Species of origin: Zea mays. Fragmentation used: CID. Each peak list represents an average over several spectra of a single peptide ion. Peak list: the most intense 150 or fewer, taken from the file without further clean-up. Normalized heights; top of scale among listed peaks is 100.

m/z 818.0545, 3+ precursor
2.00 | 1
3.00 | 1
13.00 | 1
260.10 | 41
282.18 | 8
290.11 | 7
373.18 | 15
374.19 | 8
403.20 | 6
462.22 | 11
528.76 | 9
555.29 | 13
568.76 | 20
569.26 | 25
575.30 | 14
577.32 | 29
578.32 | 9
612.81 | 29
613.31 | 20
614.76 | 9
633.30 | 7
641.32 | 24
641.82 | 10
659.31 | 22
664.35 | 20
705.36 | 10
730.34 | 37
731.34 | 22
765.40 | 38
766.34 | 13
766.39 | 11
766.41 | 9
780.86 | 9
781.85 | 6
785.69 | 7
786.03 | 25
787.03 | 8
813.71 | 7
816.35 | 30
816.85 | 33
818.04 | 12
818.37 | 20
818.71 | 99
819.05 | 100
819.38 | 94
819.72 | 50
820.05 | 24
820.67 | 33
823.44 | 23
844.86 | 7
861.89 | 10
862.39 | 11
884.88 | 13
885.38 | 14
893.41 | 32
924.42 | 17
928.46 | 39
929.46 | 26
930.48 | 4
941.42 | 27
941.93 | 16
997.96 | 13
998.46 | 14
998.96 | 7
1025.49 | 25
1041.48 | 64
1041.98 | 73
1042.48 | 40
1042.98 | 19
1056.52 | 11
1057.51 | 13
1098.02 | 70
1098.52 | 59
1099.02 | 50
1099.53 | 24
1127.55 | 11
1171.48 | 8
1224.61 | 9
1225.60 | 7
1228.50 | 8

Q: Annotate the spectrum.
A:
- y5, 577.32
- y6 +S, 664.35
- y7 +T, 765.40
- y8 +Y, 928.46
- y9 +Q, 1056.52
- y9++, 528.76
- y10 +A, 1127.55
- y11 +P, 1224.61
- y11++, 612.81
- y12++ +G, 641.32
- y15++ +YYD, 861.89
- y19++, 1025.49
- b3 +AAM(+15.99), 290.11
- b4 +L, 403.20
- b7 +GAQ, 659.31
- b8 +A, 730.34
- b9 +Y, 893.41
- b11 +YD, 1171.48
- b12 +G, 1228.50
- y10-H2O++, 555.29
- precursor+++, 818.04
- y5 isotope, 578.32
- y11++ isotope, 613.31
- y12++ isotope, 641.82
- b8 isotope, 731.34
- y7 isotope, 766.39
- y7 isotope, 766.41
- precursor+++ isotope, 818.37
- y15++ isotope, 862.39
- y8 isotope, 929.46
- y8 2nd isotope, 930.48
- y9 isotope, 1057.51
- y11 isotope, 1225.60

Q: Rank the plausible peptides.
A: AAM(+15.99)LGAQAYYDGPAQYTSPVSFK, 99%

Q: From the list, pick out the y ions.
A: y5, y6, y7, y8, y9, y10, y11, y12, y15 and y19.

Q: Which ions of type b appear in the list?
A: b3, b4, b7, b8, b9, b11 and b12.

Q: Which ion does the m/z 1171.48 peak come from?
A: That's b11 at m/z 1171.48, in other words the first 11 residues (AAMLGAQAYYD), charge 1+.